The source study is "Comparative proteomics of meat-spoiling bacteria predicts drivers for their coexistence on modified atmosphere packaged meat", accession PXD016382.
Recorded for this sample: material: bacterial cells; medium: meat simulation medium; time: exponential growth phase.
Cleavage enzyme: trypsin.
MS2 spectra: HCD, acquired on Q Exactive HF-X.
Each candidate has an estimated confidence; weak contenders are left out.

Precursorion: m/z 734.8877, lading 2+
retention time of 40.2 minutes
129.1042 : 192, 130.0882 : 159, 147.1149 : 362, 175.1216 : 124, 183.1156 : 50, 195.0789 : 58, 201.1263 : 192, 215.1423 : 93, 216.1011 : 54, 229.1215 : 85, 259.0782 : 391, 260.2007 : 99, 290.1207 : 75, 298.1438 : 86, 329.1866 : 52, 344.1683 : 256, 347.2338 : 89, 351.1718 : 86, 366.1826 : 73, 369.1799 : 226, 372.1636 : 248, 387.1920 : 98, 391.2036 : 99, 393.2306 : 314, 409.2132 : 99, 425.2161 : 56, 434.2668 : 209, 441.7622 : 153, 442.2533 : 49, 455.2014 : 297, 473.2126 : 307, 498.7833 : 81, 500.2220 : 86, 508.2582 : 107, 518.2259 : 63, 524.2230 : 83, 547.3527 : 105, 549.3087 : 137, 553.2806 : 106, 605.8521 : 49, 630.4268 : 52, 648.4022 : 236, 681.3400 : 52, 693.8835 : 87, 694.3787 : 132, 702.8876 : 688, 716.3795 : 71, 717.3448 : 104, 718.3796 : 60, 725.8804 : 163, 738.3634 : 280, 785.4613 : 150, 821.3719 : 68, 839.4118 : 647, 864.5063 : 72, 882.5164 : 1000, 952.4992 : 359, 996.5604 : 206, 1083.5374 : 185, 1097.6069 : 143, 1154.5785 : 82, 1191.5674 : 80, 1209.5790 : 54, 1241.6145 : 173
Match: [Gln->pyro-Glu]-QM[Oxidation]ITNPHTISSIK - very strong
Mods: cyclisation to pyroglutamate on the N-terminus and oxidation on M2
Molecular formula: C63H105N17O21S
Precursor error: +14.8 ppm
Backbone bonds with an ion: 11 of 12
Organism: Brochothrix thermosphacta
Precursor neutral mass: 1467.761 Da
Stretches of unproven order: Q1-M2
Annotated peaks: {"129.1042": "y1-H2O", "130.0882": "y1-NH3", "147.1149": "y1", "183.1156": "int. IS-H2O", "195.0789": "b2-CH4SO", "201.1263": "int. IS", "215.1423": "int. IT", "216.1011": "int. TN", "259.0782": "b2", "260.2007": "y2", "329.1866": "int. ITN", "344.1683": "a3", "347.2338": "y3", "372.1636": "b3", "393.2306": "y7++", "409.2132": "b4-CH4SO", "434.2668": "y4", "441.7622": "y8++", "455.2014": "b4-H2O", "473.2126": "b4", "498.7833": "y9++", "547.3527": "y5", "549.3087": "y10++", "605.8521": "y11++", "648.4022": "y6", "702.8876": "p-CH4SO++", "725.8804": "p-H2O++", "785.4613": "y7", "821.3719": "b7", "864.5063": "y8-H2O", "882.5164": "y8", "996.5604": "y9", "1097.6069": "y10", "1191.5674": "b11-H2O", "1209.5790": "b11"}
Probable co-eluting peptide: EVSAMITGQGAYSR, 2+, precursor 735.36. Ions: y1 175.1216, b2 229.1215, b4 387.1920, y5 553.2806, y6 681.3400, y7 738.3634, y8 839.4118, y9 952.4992, y10 1083.5374, y11 1154.5785, y12 1241.6145